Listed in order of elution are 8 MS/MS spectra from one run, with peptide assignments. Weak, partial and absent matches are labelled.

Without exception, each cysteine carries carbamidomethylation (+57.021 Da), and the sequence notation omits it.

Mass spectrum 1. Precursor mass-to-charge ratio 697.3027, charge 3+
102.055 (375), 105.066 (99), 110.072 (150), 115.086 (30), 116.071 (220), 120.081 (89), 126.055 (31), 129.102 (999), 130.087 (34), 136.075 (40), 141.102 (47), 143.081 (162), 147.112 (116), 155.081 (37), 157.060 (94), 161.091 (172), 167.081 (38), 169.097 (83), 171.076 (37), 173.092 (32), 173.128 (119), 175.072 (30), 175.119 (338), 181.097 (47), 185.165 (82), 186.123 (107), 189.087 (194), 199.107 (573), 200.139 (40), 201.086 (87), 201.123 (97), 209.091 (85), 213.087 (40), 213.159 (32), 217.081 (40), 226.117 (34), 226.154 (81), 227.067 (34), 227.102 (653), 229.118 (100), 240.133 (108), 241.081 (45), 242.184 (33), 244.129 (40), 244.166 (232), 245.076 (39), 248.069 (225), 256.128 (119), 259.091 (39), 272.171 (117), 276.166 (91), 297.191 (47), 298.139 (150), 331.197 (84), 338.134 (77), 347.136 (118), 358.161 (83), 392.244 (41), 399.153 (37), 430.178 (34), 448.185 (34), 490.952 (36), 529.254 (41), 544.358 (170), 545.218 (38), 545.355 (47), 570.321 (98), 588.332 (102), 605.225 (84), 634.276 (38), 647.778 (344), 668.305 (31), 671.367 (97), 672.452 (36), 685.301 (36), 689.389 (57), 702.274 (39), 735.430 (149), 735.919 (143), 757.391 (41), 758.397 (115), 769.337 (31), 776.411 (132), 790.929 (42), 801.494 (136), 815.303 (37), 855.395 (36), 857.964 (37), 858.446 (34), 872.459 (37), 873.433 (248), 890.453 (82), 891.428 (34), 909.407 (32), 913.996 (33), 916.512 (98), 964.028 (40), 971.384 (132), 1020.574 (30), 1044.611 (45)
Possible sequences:
1. STPS[+79.9663]HGS[+79.9663]VSSLNSTGSLSPK: 15%
2. STPS[+79.9663]HGSVS[+79.9663]SLNSTGSLSPK: 15%
3. STPSHGS[+79.9663]VS[+79.9663]SLNSTGSLSPK: 15%
4. STPSHGS[+79.9663]VSS[+79.9663]LNSTGSLSPK: 10%
5. something unlisted: 45%
The doubt is over which residue is modified.
Labelled peaks, taking the likeliest candidate:
y1-H2O: 129.102
y9-NH3: 873.433
y2: 244.166
b2: 189.087
a2: 161.091
H immonium: 110.072
y8: 776.411
y1: 147.112
y8-H2O: 758.397
y6: 588.332
y6-H2O: 570.321
y7-H2O: 671.367
y3: 331.197
y9: 890.453
y2-H2O: 226.154
y7: 689.389
y9-H2O: 872.459
b2-H2O: 171.076
b8-H3PO4: 815.303
y1-NH3: 130.087

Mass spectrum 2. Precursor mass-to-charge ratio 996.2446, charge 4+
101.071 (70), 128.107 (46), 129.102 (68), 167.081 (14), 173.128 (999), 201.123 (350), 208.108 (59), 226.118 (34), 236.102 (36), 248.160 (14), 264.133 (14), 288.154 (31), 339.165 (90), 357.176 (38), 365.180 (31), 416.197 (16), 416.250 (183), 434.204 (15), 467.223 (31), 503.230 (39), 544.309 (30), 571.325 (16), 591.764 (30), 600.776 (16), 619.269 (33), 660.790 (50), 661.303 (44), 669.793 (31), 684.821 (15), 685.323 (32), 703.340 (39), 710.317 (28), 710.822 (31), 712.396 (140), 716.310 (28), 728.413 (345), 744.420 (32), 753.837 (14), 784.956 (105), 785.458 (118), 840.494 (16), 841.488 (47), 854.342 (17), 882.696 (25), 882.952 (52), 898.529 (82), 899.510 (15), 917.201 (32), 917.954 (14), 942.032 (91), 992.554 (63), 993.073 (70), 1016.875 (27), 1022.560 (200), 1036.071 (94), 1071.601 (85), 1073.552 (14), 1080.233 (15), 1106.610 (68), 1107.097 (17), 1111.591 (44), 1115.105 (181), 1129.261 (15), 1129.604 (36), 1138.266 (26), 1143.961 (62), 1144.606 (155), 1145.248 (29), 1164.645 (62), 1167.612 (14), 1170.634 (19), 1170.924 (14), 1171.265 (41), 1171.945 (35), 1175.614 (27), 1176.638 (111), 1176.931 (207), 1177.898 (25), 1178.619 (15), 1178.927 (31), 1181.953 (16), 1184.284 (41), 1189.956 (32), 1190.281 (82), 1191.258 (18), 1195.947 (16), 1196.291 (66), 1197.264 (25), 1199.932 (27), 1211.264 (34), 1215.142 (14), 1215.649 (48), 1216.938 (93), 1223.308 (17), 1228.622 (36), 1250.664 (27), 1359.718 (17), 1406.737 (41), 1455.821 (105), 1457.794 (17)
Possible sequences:
1. TVSS[+79.9663]PPTS[+79.9663]PRPGSAATVSASTSNIIPPRHQKPAGAPATK: 55%
2. TVSS[+79.9663]PPTSPRPGS[+79.9663]AATVSASTSNIIPPRHQKPAGAPATK: 10%
3. TVSSPPTS[+79.9663]PRPGS[+79.9663]AATVSASTSNIIPPRHQKPAGAPATK: 5%
4. TVSS[+79.9663]PPT[+79.9663]SPRPGSAATVSASTSNIIPPRHQKPAGAPATK: 5%
5. something unlisted: 25%
The doubt is over which residue is modified.
Labelled peaks, taking the likeliest candidate:
a2: 173.128
b2: 201.123
y14++: 728.413
y31+++: 1022.560
y4: 416.250
y22++: 1115.105
y8: 712.396
y15++ iso1: 785.458
y15++: 784.956
y14: 1455.821
y20++: 1036.071
y18++: 942.032
y21++: 1071.601
y17++: 898.529
Q immonium: 101.071
y1-H2O: 129.102
y19++: 992.554
y23++: 1164.645
y16++: 841.488
y29++: 1406.737
b4-H3PO4: 357.176
int(PAG): 226.118
int(PPRHQK): 744.420
b3: 288.154
y6: 544.309
int(PPTS[+79.9663]PR): 716.310
y9: 840.494
y2: 248.160

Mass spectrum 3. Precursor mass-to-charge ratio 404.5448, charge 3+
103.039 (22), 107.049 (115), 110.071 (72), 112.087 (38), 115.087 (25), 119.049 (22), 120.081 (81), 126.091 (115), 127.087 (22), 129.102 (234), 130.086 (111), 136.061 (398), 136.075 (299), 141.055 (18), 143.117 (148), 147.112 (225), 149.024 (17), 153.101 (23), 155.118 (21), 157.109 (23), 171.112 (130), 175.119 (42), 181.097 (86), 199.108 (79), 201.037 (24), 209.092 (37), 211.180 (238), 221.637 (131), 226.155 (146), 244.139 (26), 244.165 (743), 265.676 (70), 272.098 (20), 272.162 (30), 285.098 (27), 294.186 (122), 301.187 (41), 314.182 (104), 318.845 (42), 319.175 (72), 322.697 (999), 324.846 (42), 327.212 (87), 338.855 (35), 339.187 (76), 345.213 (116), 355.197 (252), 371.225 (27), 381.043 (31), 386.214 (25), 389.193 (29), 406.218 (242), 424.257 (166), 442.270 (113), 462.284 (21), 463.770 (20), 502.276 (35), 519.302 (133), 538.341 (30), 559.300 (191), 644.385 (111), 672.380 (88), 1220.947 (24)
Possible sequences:
1. GLRYS[+79.9663]LPTPK: 99%
Calculated mass: 1210.6111 Da | Precursor mass error: +1.2 ppm | Bonds covered: 6 of 9
Labelled peaks:
y2: 244.165
Y immonium: 136.075
y1-H2O: 129.102
y1: 147.112
b5-H3PO4: 559.300
y4-H2O: 424.257
a2: 143.117
y2-H2O: 226.155
y4++: 221.637
b2: 171.112
y3: 345.213
y4: 442.270
y1-NH3: 130.086
b6-H3PO4: 672.380
b3: 327.212
R-NH3 immonium: 112.087
b2-H2O: 153.101

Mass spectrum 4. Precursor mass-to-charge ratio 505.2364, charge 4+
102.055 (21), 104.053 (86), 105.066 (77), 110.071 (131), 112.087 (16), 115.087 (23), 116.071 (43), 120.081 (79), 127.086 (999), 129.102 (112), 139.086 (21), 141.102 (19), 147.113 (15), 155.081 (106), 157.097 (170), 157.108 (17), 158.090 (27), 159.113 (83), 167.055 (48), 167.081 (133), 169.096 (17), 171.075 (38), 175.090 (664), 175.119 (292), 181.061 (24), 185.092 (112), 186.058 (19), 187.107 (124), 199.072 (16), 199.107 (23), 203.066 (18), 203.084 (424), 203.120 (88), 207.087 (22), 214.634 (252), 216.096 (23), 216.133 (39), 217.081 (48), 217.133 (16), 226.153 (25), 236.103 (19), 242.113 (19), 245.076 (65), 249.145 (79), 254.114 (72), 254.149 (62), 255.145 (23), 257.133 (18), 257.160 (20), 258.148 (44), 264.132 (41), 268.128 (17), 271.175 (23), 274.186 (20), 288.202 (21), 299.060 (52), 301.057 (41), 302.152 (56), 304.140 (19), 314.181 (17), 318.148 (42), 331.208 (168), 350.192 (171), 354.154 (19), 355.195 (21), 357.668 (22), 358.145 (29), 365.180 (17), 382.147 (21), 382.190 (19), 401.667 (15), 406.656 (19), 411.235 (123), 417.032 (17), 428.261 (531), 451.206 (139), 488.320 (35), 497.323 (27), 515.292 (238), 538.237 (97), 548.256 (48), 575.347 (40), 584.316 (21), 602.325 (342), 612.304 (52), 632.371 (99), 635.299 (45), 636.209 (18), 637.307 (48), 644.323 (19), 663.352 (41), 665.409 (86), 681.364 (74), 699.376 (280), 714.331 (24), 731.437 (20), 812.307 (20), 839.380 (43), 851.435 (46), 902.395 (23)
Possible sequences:
1. AMVSPFHS[+79.9663]PPSTPSSPGVR: 75%
2. AMVS[+79.9663]PFHSPPSTPSSPGVR: 10%
3. AMVSPFHSPPS[+79.9663]TPSSPGVR: 10%
4. AMVSPFHSPPST[+79.9663]PSSPGVR: 5%
The doubt is over which residue is modified.
Labelled peaks, taking the likeliest candidate:
int(PG-CO): 127.086
a2: 175.090
y4: 428.261
b2: 203.084
y6: 602.325
y1: 175.119
y7: 699.376
y4++: 214.634
y5: 515.292
y7++: 350.192
int(GV): 157.097
y3: 331.208
int(SP-H2O): 167.081
H immonium: 110.071
int(VS): 187.107
y4-NH3: 411.235
int(SP): 185.092
int(GV-CO): 129.102
int(PG): 155.081
M immonium: 104.053
int(VS-CO): 159.113
y5-H2O++: 249.145
F immonium: 120.081
y7-H2O: 681.364
int(PGV): 254.149
b3: 302.152
y5++: 258.148
b8-H3PO4: 839.380
int(MVS): 318.148
y1-NH3: 158.090
int(TP): 199.107
y6-H2O: 584.316
y2-NH3: 257.160
y2: 274.186
y13-H3PO4++: 644.323
int(SPG): 242.113
int(PFH): 382.190
y3-NH3: 314.181
int(VS-H2O): 169.096
y1-H2O: 157.108
R-NH3 immonium: 112.087

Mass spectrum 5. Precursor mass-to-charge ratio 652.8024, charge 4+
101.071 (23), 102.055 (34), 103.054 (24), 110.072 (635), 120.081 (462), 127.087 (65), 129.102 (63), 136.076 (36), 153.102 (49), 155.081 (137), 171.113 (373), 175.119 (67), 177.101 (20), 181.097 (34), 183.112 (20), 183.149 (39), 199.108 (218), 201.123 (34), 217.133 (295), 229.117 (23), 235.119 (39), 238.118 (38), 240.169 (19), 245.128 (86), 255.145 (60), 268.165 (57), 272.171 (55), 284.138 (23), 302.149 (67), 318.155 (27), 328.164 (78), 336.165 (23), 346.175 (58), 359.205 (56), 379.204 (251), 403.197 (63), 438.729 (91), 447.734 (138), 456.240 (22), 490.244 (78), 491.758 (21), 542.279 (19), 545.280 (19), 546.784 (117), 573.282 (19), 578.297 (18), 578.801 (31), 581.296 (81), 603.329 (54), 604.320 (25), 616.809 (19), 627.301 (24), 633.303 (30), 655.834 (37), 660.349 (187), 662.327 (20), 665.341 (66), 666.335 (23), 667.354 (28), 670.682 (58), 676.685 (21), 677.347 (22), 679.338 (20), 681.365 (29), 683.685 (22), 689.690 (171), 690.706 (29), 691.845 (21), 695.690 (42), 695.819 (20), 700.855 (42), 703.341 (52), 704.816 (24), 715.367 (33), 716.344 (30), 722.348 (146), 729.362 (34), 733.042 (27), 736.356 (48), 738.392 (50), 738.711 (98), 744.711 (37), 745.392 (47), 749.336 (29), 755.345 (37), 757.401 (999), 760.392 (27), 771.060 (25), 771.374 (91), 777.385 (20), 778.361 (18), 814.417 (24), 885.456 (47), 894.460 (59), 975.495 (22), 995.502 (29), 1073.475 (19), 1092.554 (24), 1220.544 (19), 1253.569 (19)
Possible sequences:
1. TPFGPLSSRS[+79.9663]APAS[+79.9663]PTHPGLMSPR: 35%
2. TPFGPLS[+79.9663]SRSAPAS[+79.9663]PTHPGLMSPR: 35%
3. TPFGPLSS[+79.9663]RSAPAS[+79.9663]PTHPGLMSPR: 25%
The doubt is over which residue is modified.
Labelled peaks, taking the likeliest candidate:
y7: 757.401
H immonium: 110.072
F immonium: 120.081
a2: 171.113
int(PF-CO): 217.133
y7++: 379.204
b2: 199.108
y6: 660.349
y8++: 447.734
int(GP): 155.081
y10++: 546.784
y8-H2O++: 438.729
int(PF): 245.128
y11-H3PO4++: 581.296
y4: 490.244
b3-H2O: 328.164
y1: 175.119
int(PFG): 302.149
y13-H3PO4++: 665.341
int(GP-CO): 127.087
b4: 403.197
y2-NH3: 255.145
y8: 894.460
b3: 346.175
int(GPL): 268.165
y3: 359.205
y2: 272.171
y5: 603.329
y14-H3PO4++: 700.855
int(HP): 235.119
int(LS): 201.123
b2-H2O: 181.097
y9: 995.502
int(PTH-H2O): 318.155
y10: 1092.554
int(PTH): 336.165
int(LS-H2O): 183.112
b11-H3PO4++: 542.279
y12-H3PO4++: 616.809

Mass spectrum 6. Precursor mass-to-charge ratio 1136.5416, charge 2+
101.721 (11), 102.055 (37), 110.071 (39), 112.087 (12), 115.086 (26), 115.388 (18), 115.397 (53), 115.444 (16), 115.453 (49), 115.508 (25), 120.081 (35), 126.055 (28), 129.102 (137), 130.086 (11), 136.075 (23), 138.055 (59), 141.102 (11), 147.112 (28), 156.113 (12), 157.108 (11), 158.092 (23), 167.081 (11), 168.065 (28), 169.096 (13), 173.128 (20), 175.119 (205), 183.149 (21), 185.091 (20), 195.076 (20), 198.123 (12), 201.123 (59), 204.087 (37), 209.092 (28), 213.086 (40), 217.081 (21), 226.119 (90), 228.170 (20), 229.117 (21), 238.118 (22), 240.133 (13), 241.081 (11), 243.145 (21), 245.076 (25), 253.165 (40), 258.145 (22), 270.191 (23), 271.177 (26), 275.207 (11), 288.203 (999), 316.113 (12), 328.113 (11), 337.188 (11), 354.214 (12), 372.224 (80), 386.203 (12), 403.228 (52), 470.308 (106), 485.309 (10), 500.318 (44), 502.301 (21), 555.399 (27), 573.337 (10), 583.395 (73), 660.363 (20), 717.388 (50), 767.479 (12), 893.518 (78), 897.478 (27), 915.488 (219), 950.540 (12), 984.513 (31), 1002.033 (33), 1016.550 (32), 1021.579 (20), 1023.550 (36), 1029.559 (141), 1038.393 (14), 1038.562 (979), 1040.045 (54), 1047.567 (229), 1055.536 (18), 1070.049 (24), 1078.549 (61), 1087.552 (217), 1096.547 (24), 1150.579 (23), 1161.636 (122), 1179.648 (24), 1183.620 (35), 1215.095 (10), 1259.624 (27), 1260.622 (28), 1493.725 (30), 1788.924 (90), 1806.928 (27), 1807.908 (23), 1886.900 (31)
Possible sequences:
1. TVIRLPSGS[+79.9663]GAAS[+79.9663]PTGSAVDIR: 90%
2. TVIRLPS[+79.9663]GSGAAS[+79.9663]PTGSAVDIR: 5%
The doubt is over which residue is modified.
Calculated mass: 2271.0661 Da | Precursor mass error: +1.1 ppm | Bonds covered: 12 of 21
Labelled peaks, taking the likeliest candidate:
y2: 288.203
y9: 915.488
p-H3PO4++: 1087.552
y1: 175.119
b4: 470.308
b9-H3PO4: 893.518
b5: 583.395
b2: 201.123
y3: 403.228
y7: 717.388
y13-H3PO4: 1183.620
y10-H3PO4: 984.513
b20-H3PO4: 1886.900
b13-H3PO4 iso1: 1260.622
y9-H2O: 897.478
b13-H3PO4: 1259.624
a5: 555.399
y2-NH3: 271.177
y1-NH3: 158.092
y2-H2O: 270.191
int(SAV): 258.145
y4: 502.301
int(DI): 229.117
int(PS): 185.091
y6: 660.363
a2: 173.128
b11-H3PO4: 1021.579
y11-H3PO4: 1055.536
int(SAV-H2O): 240.133
R-NH3 immonium: 112.087
y3-NH3: 386.203
b7: 767.479
b10-H3PO4: 950.540
y1-H2O: 157.108
int(PS-H2O): 167.081
y5: 573.337

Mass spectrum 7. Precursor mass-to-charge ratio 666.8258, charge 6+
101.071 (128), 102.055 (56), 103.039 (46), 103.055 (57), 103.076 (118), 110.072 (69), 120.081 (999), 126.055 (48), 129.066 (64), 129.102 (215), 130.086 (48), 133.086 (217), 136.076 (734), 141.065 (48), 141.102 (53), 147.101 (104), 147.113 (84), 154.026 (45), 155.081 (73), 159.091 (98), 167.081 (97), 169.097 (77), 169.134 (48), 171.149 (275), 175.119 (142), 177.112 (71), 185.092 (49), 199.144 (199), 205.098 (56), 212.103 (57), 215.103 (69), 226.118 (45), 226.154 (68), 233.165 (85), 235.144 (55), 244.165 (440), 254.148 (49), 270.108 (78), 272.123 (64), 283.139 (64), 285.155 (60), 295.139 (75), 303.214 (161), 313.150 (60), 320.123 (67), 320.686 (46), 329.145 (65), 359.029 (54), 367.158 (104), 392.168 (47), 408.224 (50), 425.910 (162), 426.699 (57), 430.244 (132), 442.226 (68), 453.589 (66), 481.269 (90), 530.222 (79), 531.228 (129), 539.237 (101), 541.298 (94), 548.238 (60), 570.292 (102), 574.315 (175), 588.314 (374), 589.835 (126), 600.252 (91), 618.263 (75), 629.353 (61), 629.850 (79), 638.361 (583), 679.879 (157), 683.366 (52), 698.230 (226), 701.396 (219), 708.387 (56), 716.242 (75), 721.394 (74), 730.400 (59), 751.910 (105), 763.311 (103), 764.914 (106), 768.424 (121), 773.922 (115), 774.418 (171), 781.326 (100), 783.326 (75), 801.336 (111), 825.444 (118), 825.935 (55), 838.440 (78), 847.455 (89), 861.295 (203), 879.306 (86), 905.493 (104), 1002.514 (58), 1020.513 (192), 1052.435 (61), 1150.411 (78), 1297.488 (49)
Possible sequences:
1. VVLGDGVQLPPGDYSTT[+79.9663]PGGTLFSTT[+79.9663]PGGTRIIYDRK: 45%
2. VVLGDGVQLPPGDYS[+79.9663]TTPGGTLFSTT[+79.9663]PGGTRIIYDRK: 15%
3. VVLGDGVQLPPGDYST[+79.9663]TPGGTLFSTT[+79.9663]PGGTRIIYDRK: 10%
4. VVLGDGVQLPPGDYSTTPGGT[+79.9663]LFSTT[+79.9663]PGGTRIIYDRK: 5%
5. something unlisted: 25%
The doubt is over which residue is modified.
Labelled peaks, taking the likeliest candidate:
F immonium: 120.081
Y immonium: 136.076
y11++: 638.361
a2: 171.149
y1-H2O: 129.102
b2: 199.144
y14-H3PO4++ iso1: 774.418
y11+++: 425.910
y2: 303.214
y12-H3PO4++: 679.879
Q immonium: 101.071
y10++: 589.835
b8: 768.424
y14-H3PO4++: 773.922
int(PPGD): 367.158
b6: 541.298
y15-H3PO4++: 847.455
y1: 147.113
int(PPGDY): 530.222
y11-NH3++: 629.850
int(PGD): 270.108
int(GDGV): 329.145
int(DGV): 272.123
y11-H2O++: 629.353
int(PGGT): 313.150
int(GVQ): 285.155
y13-H3PO4++: 730.400
int(PGG): 212.103
y1-NH3: 130.086

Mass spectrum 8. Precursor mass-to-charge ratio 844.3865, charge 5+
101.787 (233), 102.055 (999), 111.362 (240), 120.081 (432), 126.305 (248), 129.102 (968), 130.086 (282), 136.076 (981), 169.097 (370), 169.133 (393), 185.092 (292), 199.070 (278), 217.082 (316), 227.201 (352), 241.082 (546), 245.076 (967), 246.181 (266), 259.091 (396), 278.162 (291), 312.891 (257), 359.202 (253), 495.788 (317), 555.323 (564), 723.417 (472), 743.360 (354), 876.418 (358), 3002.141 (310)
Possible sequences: unassigned

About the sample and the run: Organism(s): Homo sapiens. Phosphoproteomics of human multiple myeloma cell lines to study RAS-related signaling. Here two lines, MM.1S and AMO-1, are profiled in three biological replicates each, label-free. Sample conditions: health: multiple myeloma; strain: AMO-1; extract: phosphopeptide enrichment (Fe3+-IMAC). Enzyme used for proteolysis: trypsin. Recorded with HCD fragmentation (instrument: Q Exactive Plus).